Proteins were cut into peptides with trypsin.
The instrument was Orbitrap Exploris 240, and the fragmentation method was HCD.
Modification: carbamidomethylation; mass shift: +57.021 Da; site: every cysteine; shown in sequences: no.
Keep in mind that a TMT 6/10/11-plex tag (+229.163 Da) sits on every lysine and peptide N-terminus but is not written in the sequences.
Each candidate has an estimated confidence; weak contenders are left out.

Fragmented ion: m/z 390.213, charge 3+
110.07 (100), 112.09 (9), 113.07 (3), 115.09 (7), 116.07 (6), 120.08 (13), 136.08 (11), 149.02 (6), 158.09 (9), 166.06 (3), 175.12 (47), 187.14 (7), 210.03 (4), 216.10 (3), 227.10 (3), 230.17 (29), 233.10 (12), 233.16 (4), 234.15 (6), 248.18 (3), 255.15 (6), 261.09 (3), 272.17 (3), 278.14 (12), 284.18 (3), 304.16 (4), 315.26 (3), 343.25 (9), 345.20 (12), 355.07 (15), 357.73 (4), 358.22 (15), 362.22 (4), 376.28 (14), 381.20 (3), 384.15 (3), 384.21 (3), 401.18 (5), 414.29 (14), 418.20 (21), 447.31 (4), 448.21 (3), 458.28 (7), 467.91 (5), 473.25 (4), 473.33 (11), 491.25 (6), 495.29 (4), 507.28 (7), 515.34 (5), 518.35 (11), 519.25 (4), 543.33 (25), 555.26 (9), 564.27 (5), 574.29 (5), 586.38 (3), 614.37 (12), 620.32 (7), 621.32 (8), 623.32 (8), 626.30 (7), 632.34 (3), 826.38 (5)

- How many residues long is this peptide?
  A total of 8 residues.

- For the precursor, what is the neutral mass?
  Subtract 1.00728 from the m/z and multiply the result by 3: 1167.617 Da.

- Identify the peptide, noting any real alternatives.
  LAEAHNER 0.99

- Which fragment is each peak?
    110.07 imm. H
  112.09 imm. R-NH3
  158.09 y(1)-NH3
  175.12 y(1)
  230.17 cleaved tag
  278.14 y(4)^2
  304.16 y(2)
  315.26 a(1)
  343.25 b(1)
  384.21 prec-H2O^3
  401.18 y(3)-NH3
  414.29 b(2)
  418.20 y(3)
  515.34 a(3)
  543.33 b(3)
  555.26 y(4)
  586.38 a(4)
  614.37 b(4)
  626.30 y(5)
  826.38 y(7)

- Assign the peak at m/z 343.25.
  m/z: 343.25 | Ion: b(1) | Description: the first residue (L), charge 1+

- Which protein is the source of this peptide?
  O-phosphoseryl-tRNA(Sec) selenium transferase (Sepsecs, Q6P6M7), residues 355 to 362.

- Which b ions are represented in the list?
  b1, b2, b3 and b4.